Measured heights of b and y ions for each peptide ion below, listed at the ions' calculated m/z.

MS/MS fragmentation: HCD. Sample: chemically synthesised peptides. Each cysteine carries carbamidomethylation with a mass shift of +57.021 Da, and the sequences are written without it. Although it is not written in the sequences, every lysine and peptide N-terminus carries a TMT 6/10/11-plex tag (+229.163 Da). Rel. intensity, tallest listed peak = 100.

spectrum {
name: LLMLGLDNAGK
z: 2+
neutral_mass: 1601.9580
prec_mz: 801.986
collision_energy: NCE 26
      m/z         I annotation
  618.377       100        y4
  700.463        50        b4
  903.510        50        y7
  985.595        50        b7
}

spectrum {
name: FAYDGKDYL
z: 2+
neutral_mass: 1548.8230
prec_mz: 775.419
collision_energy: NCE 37
      m/z         I annotation
  377.239        54        b1
  448.276        41        b2
  570.826         7      b6++
  611.339        16        b3
  628.340       100      b7++
  709.871        11      b8++
  726.366        74        b4
  783.387         6        b5
  824.472        61        y5
  939.498        12        y6
 1102.562        18        y7
 1173.599        21        y8
}

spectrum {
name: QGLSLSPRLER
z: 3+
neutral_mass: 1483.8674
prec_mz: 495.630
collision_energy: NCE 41
      m/z         I annotation
  175.119        89        y1
  304.162         8        y2
  335.703        15      y5++
  358.229        29        b1
  379.219         4      y6++
  415.250        79        b2
  417.246        23        y3
  435.761         4      y7++
  479.277        10      y8++
  528.334        64        b3
  534.822         8      b8++
  535.819         5      y9++
  564.330        21     y10++
  591.364         2      b9++
  615.366       100        b4
  655.885        16     b10++
  670.399         7        y5
  728.450        18        b5
  757.432         6        y6
  815.482         9        b6
  870.516         3        y7
  912.535         2        b7
  957.548         7        y8
 1068.636         5        b8
 1070.632         1        y9
 1127.653        12       y10
}

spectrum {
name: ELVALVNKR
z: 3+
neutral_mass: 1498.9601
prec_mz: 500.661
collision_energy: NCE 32
      m/z         I annotation
  175.119        38        y1
  266.692         5      y2++
  323.714         4      y3++
  359.213        26        b1
  373.248         4      y4++
  429.790         4      y5++
  465.308        10      y6++
  472.297        38        b2
  514.843        14      y7++
  571.365        77        b3
  642.402       100        b4
  646.420         8        y3
  663.431        37      b8++
  755.486        57        b5
  854.555         8        b6
  858.572         7        y5
  929.609        11        y6
 1028.678         5        y7
 1141.762         3        y8
}

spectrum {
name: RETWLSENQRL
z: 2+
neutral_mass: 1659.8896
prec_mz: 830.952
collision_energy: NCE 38
      m/z         I annotation
  132.102         5        y1
  288.203        24        y2
  386.271        76        b1
  416.262        21        y3
  458.266        20      b5++
  501.782        15      b6++
  515.314        30        b2
  530.305        71        y4
  566.303        36      b7++
  616.362        13        b3
  623.325        53      b8++
  659.347         7        y5
  687.354        48      b9++
  746.379        43        y6
  765.405       100     b10++
  802.441        33        b4
  859.463        25        y7
  915.525        28        b5
 1002.557        13        b6
 1045.542        29        y8
 1131.600        42        b7
 1146.590        45        y9
 1245.642        29        b8
 1275.633        47       y10
 1373.701        28        b9
}

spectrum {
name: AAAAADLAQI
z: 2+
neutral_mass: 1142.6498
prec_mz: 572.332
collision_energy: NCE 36
      m/z         I annotation
  132.102         2        y1
  260.160         5        y2
  301.207         4        b1
  372.244         5        b2
  443.282        12        b3
  444.282         1        y4
  514.319        20        b4
  585.356        11        b5
  700.383       100        b6
  701.383        32        y7
  813.467        19        b7
  884.504        12        b8
}

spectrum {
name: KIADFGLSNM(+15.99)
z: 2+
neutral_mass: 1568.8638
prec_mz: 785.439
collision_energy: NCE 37
      m/z         I annotation
  166.053        21        y1
  280.096        11        y2
  367.128         6        y3
  517.326        22      b5++
  545.837       100      b6++
  587.428        26        b1
  602.379        51      b7++
  645.895        34      b8++
  700.512        12        b2
  702.916        24      b9++
  771.549        10        b3
  886.576        54        b4
 1033.645        16        b5
 1090.666        42        b6
 1203.750        15        b7
 1290.782         6        b8
 1404.825         3        b9
}

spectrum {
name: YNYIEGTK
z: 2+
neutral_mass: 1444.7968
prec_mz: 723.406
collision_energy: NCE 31
      m/z         I annotation
  376.276        46        y1
  393.234        69        b1
  477.323        12        y2
  507.276        59        b2
  534.345       100        y3
  663.387        87        y4
  670.340        59        b3
  776.472        62        y5
  783.424        63        b4
  912.466        75        b5
  939.535        43        y6
  969.488        15        b6
 1053.578        78        y7
 1070.536        25        b7
}

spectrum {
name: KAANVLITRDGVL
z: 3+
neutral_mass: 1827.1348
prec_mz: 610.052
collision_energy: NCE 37
      m/z         I annotation
  132.102        11        y1
  231.170         7        y2
  294.218        26      b1++
  329.736        20      b2++
  365.255        32      b3++
  422.276       100      b4++
  471.810        75      b5++
  528.352        76      b6++
  559.320         6        y5
  584.895        35      b7++
  587.428        10        b1
  635.418        14      b8++
  660.367        23        y6
  729.502         4        b3
  773.452        36        y7
  799.493         7     b11++
  843.545         8        b4
  886.536        32        y8
  942.614         4        b5
  985.604        10        y9
 1099.647        10       y10
 1170.684         8       y11
 1241.721        11       y12
}

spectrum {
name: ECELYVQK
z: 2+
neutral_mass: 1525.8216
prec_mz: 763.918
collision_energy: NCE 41
      m/z         I annotation
  359.213        42        b1
  376.276        51        y1
  504.334        53        y2
  519.243        29        b2
  603.403        41        y3
  648.286       100        b3
  761.370        92        b4
  766.466        31        y4
  879.550        14        y5
  924.433        92        b5
 1008.593         6        y6
 1023.502        36        b6
 1151.560        15        b7
 1168.623        11        y7
}